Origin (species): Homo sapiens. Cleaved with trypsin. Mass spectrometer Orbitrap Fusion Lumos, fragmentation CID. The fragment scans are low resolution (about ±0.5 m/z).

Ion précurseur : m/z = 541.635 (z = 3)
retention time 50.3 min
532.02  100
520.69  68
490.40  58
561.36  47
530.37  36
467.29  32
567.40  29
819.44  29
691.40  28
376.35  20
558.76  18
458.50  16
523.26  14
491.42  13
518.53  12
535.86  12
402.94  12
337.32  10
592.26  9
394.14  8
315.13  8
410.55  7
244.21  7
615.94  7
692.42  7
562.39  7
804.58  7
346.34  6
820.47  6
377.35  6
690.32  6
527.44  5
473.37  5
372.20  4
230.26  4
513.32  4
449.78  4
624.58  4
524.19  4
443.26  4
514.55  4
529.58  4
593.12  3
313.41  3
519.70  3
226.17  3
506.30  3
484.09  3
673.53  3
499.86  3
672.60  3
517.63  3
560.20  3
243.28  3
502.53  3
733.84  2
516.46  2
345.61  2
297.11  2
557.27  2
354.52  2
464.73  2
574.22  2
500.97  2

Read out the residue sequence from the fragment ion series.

Precursor (3+) at m/z 541.635: neutral mass 1621.883 Da.

The y-ion series, read from the C-terminus, with a start of 19.018 (water plus a proton):
y1 376.35: +357.33 = K(+229.16)
y2 490.40: +114.05 = N
y3 561.36: +70.96 = A
y4 690.32: +128.96 = E
y5 804.58: +114.26 = N
From the last y ion to the intact peptide (MH+): 818.31 = a gap of unknown composition

The b-ion series, read from the N-terminus, with a start of 1.007 (one proton):
b? 592.26: +591.25 = a gap of unknown composition
b? 691.40: +99.14 = V
b? 819.44: +128.04 = Q

Reading, N- to C-terminus: <591.25>VQNEANK(+229.16) (unresolved stretches are given as masses).

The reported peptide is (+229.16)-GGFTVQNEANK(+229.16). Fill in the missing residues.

- (+229.16)-GGFT: calculated 591.322, observed 591.25
Peptide mass: 1621.883 Da (calculated).

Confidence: 99%
Annotation:
  337.32 b5-H2O++
  376.35 y1
  377.35 y1 iso1
  402.94 y5++
  458.50 b7-H2O++ or y6-NH3++
  490.40 y2
  532.02 b8++
  535.86 p-H2O+++
  561.36 y3
  562.39 y3 iso1
  592.26 b4
  593.12 b4 iso1
  690.32 y4
  691.40 b5
  692.42 b5 iso1
  804.58 y5
  819.44 b6
  820.47 b6 iso1